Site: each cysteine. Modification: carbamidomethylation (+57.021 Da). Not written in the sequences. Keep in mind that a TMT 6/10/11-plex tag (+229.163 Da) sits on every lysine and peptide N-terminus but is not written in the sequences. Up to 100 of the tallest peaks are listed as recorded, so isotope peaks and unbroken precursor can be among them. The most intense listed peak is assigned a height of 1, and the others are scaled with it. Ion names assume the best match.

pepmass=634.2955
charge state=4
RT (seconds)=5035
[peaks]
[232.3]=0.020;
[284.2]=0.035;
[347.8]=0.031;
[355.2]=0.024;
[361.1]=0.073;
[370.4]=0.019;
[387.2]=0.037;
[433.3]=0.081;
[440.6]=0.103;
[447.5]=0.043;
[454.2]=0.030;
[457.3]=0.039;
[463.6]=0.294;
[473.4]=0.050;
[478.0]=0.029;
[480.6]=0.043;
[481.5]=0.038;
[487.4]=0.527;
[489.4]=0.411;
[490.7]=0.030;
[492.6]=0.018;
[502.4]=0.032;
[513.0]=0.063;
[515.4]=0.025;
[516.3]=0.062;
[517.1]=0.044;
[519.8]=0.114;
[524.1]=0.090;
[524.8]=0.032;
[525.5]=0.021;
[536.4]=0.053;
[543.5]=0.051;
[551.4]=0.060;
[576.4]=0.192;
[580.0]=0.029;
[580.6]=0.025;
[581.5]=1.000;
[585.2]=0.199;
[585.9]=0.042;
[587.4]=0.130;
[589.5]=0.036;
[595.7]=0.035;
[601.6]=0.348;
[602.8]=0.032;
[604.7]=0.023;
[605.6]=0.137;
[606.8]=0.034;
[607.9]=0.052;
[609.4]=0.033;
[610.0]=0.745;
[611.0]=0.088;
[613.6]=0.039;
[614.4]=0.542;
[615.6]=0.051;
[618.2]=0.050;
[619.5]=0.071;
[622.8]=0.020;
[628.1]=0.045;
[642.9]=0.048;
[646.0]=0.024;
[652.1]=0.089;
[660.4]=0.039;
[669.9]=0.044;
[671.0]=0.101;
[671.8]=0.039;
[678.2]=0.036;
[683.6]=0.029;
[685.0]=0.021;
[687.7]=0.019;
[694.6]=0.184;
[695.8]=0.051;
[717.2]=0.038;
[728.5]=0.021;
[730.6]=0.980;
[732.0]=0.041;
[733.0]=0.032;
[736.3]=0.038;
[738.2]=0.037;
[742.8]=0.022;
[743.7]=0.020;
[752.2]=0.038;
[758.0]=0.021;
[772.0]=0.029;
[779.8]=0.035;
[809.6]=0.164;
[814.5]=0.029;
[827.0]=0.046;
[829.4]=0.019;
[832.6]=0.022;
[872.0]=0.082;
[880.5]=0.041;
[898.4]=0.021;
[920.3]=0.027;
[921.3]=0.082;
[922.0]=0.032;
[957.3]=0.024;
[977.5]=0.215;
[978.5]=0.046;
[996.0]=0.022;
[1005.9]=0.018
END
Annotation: 581.5 -> y5; 730.6 -> b10-H3PO4^2+; 610.0 -> precursor-H3PO4^4+; 614.4 -> b13^3+; 487.4 -> b10-H3PO4^3+; 489.4 -> y9^2+; 977.5 -> y9 or b14^2+; 576.4 -> b12^3+; 694.6 -> y6; 809.6 -> y7; 524.1 -> y4; 921.3 -> b13^2+; 872.0 -> b13-H3PO4^2+; 880.5 -> y8; 814.5 -> b12-H3PO4^2+
First choice: RPWPQHQCS[Phospho]APADLGYEGR
Est. probability: 0.99
Modifications: phosphorylation on S9; Molecular formula: C104[13C]4H162N32[15N]O34PS; Theoretical neutral mass: 2533.1525 Da; Error: +0.2 ppm; Protein: Protein phosphatase 1E (Ppm1e, Q80TL0); Location: 524-542; Observed mass: 2533.153 Da; Residues the ladder does not order: R1-A10, Y16-R19

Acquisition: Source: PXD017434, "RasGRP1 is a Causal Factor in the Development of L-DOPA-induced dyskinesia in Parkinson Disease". Species of origin: Mus musculus. Recorded for this sample: material: striatum; treatment: L-DOPA; extract: phosphopeptide enrichment (Fe-NTA). Enzymatic digestion was performed using trypsin. Fragmentation: CID; instrument: Orbitrap Fusion. The fragment scans are low resolution (about ±0.5 m/z).